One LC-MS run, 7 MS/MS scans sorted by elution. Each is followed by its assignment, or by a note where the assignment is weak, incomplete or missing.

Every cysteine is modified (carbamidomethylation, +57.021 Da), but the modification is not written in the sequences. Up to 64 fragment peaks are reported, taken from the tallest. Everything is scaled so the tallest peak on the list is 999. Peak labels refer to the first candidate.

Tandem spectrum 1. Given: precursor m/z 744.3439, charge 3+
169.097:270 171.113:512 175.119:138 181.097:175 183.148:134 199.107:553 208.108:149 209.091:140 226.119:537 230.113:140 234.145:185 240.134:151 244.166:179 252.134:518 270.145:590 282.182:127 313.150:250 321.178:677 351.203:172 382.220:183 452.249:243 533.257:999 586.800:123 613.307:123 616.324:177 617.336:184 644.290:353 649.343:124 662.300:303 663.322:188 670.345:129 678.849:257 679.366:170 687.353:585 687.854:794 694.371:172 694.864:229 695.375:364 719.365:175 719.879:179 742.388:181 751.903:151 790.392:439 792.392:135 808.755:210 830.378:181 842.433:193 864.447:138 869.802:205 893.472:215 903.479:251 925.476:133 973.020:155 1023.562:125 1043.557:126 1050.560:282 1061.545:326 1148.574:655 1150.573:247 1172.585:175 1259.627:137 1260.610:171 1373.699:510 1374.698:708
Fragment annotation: -
Ranking: unidentified
Precursor neutral mass: 2230.010 Da

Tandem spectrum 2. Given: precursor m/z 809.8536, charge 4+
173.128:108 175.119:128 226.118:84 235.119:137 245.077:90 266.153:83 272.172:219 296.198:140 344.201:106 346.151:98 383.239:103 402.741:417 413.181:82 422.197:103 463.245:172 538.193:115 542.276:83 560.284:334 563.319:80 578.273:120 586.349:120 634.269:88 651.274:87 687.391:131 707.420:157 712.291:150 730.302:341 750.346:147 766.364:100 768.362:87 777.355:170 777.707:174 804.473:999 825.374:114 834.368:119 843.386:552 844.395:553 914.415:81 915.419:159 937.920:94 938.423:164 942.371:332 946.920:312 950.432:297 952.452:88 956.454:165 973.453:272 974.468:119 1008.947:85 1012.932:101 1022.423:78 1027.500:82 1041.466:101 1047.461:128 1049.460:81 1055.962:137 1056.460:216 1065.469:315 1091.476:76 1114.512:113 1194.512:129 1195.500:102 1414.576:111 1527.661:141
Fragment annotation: 175.119 (y(1) +R), 463.245 (y(3) +KC), 578.273 (y(4) +D), 950.432 (y(8)), 1065.469 (y(9) +N[Deamidated]), 834.368 (y(14)++), 413.181 (b(4)), 730.302 (b(7) +STE), 843.386 (b(8) +L), 422.197 (b(8)++), 956.454 (b(9) +L), 1027.500 (b(10) +A), 1194.512 (b(11) +S[Phospho]), 1047.461 (y(9)-H2O), 946.920 (y(17)-H2O++), 1055.962 (y(19)-H3PO4++), 1091.476 (y(20)-H3PO4++), 712.291 (b(7)-H2O), 825.374 (b(8)-H2O), 1012.932 (b(19)-NH3++), 844.395 (b(8) isotope), 1056.460 (y(19)-H3PO4++ isotope)
Ranking: {"STHSSTELLAS[Phospho]MGSVDETKEN[Deamidated]GSVEDKCR at M+1": "strong, 90%"}
PTMs: phosphorylation on S11 and deamidation on N21
Calculated mass: 3234.3694 Da
Matched intensity: 40%
Precursor neutral mass: 3235.385 Da (M+1 peak)

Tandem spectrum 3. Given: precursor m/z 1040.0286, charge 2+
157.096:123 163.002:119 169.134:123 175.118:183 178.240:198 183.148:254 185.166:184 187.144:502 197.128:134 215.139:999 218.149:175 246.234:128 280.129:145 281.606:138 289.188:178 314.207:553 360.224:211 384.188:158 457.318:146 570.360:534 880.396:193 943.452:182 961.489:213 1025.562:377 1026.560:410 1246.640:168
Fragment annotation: 218.149 (y(2) +AK), 289.188 (y(3) +A), 360.224 (y(4) +A), 570.360 (y(6) +PL), 1025.562 (y(10)), 215.139 (b(2) +TL), 314.207 (b(3) +V), 197.128 (b(2)-H2O), 187.144 (a(2)), 1026.560 (y(10) isotope)
Ranking: {"TLVLSSS[Phospho]PTSPTQEPLAAAK at M+1": "weak, 40%", "TLVLSSSPTS[Phospho]PTQEPLAAAK at M+1": "very weak, 30%", "TLVLSS[Phospho]SPTSPTQEPLAAAK at M+1": "very weak, 10%"}
Precursor neutral mass: 2078.043 Da (M+1 peak)

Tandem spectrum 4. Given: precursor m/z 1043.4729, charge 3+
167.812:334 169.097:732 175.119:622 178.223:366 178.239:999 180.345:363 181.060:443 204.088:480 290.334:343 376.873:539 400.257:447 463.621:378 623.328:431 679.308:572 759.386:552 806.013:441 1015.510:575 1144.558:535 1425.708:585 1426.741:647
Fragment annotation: 759.386 (y(7)), 1015.510 (y(10) +NAA), 1144.558 (y(11) +E), 1425.708 (y(14) +PAL), 400.257 (b(4))
Ranking: {"ASLKEDS[Phospho]TQEDVTSMPALENAATEEVGPK at M+1": "very weak, 20%", "AS[Phospho]LKEDSTQEDVTSMPALENAATEEVGPK at M+1": "very weak, 15%", "ASLKEDST[Phospho]QEDVTSMPALENAATEEVGPK at M+1": "very weak, 15%"}
Precursor neutral mass: 3127.397 Da (M+1 peak)

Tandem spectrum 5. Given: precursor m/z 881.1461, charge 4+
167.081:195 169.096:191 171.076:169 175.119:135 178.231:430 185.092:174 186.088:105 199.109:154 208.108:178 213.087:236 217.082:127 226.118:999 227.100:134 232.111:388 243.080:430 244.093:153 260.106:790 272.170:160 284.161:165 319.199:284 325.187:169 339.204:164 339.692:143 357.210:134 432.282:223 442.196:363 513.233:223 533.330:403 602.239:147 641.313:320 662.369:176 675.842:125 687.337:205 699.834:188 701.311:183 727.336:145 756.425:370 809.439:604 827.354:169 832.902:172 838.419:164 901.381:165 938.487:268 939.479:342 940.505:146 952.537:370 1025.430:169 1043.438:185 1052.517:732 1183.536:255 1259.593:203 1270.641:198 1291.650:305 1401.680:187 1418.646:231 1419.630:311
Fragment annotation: 319.199 (y(3) +TAK), 432.282 (y(4) +L), 533.330 (y(5) +T), 662.369 (y(6) +E), 809.439 (y(7) +F), 938.487 (y(8) +E), 1052.517 (y(9) +N), 260.106 (b(2) +VC), 901.381 (b(8)), 232.111 (a(2)), 442.196 (internal-PQTD), 513.233 (internal-PQTDA)
Ranking: {"VCPQTDAENATDNKLISESS[Phospho]PMNEFETLTAK at M+1": "weak, 40%", "VCPQTDAENATDNKLISES[Phospho]SPMNEFETLTAK at M+1": "very weak, 20%", "VCPQTDAENATDNKLIS[Phospho]ESSPMNEFETLTAK at M+1": "very weak, 15%", "VCPQTDAENAT[Phospho]DNKLISESSPMNEFETLTAK at M+1": "very weak, 10%"}
Precursor neutral mass: 3520.555 Da (M+1 peak)

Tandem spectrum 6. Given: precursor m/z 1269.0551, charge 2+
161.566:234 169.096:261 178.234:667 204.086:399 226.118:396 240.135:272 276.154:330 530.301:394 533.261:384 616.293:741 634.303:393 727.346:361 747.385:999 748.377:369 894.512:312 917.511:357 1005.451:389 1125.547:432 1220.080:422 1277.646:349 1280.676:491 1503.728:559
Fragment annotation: 276.154 (y(2) +EK), 533.261 (y(5) +GAE), 634.303 (y(6) +T), 747.385 (y(7) +L), 917.511 (y(9) +AV), 616.293 (y(6)-H2O)
Ranking: {"YVEDTDGSS[Phospho]PEDLMAVLTGAEEK at M+1": "weak, 40%", "YVEDTDGS[Phospho]SPEDLMAVLTGAEEK at M+1": "very weak, 10%"}
Precursor neutral mass: 2536.096 Da (M+1 peak)

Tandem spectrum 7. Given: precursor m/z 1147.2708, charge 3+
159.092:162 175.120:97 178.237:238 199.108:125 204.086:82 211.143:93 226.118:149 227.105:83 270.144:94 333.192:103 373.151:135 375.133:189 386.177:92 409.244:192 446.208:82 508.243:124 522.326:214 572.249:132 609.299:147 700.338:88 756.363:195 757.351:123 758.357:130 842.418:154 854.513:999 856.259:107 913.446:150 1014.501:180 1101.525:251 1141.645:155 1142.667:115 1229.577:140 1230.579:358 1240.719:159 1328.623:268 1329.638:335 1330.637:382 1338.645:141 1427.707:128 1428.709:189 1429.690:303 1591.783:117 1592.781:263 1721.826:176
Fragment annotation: -
Ranking: none found
Precursor neutral mass: 3438.791 Da

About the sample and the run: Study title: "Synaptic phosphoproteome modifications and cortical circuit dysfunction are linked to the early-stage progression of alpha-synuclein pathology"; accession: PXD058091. Species of origin: Mus musculus. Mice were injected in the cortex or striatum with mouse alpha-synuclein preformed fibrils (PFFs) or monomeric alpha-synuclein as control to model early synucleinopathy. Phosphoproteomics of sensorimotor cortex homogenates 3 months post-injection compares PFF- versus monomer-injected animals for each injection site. The protease here was trypsin. Recorded with HCD fragmentation (instrument: Orbitrap Fusion Lumos).